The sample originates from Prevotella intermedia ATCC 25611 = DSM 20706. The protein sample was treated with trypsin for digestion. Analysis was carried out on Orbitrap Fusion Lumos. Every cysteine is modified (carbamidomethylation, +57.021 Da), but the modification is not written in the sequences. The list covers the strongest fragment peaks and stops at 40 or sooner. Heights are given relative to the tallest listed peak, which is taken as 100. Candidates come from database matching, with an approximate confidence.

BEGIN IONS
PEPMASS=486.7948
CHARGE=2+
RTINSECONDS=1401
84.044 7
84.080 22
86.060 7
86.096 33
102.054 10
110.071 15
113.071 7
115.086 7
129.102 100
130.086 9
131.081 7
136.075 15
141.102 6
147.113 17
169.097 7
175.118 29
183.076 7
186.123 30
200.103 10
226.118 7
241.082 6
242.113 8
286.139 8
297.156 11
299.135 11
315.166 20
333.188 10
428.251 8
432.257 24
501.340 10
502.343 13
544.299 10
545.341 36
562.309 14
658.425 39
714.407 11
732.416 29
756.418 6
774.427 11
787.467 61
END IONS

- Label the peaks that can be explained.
  175.118,y1
333.188,y3
432.257,y4
545.341,y5
658.425,y6
787.467,y7
186.123,b2
315.166,b3
428.251,b4
169.097,b2-NH3
297.156,b3-H2O
84.044,immonium E-H2O
84.080,immonium K-NH3
86.096,immonium L/I
102.054,immonium E

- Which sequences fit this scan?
  GKELLVSAR - 0.99

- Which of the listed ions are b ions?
  b2, b3 and b4.